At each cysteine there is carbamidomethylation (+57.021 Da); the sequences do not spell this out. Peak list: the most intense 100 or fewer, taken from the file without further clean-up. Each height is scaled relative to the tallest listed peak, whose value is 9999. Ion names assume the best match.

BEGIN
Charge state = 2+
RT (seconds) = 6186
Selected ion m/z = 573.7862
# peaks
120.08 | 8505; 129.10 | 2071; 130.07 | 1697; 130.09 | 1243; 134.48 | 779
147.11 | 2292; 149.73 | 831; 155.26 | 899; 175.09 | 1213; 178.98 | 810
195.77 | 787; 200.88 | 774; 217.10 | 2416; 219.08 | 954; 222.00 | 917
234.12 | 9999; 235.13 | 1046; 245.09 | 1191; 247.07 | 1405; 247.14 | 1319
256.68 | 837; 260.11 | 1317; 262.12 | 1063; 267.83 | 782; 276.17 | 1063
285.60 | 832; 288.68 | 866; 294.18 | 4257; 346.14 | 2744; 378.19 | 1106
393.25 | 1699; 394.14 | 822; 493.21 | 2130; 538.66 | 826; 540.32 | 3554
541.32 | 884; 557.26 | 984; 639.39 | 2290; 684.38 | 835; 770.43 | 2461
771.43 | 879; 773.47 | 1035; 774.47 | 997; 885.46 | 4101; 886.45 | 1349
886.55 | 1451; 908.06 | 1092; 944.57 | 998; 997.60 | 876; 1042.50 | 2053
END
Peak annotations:
y1 +K: 147.11
y2 +F: 294.18
y3 +V: 393.25
y4 +F: 540.32
y5 +V: 639.39
y6 +M: 770.43
y7 +D: 885.46
b2 +NF: 262.12
y1-H2O: 129.10
y1-NH3: 130.09
y2-H2O: 276.17
b2-NH3: 245.09
a2: 234.12
internal DM-CO: 219.08
internal DM: 247.07
internal VF: 247.14
internal DMV: 346.14
internal MVF: 378.19
internal FDM: 394.14
internal FDMV: 493.21
immonium F: 120.08
a2 iso1: 235.13
y4 iso1: 541.32
y6 iso1: 771.43
y7 iso1: 886.45
Best hit: NFDMVFVFK (0.99)
Molecular formula: C56H79N11O13S
Calculated mass: 1145.5580 Da
Precursor error: -0.1 ppm
Matched intensity: 69%
Cleavages seen: 7 of 8
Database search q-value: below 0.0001
Observed mass: 1145.558 Da
Order not fixed by the main ion series: N1-F2

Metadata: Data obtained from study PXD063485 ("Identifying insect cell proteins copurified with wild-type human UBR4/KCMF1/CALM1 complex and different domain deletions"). The material is from Trichoplusia ni. Experimental condition: strain: High Five cells; material: purified recombinant human UBR4/KCMF1/CALM1 complex with copurified insect proteins; extract: HisTrap affinity and size-exclusion purification. Proteolytic enzyme: trypsin. The instrument was Orbitrap Exploris 480, and the fragmentation method was HCD.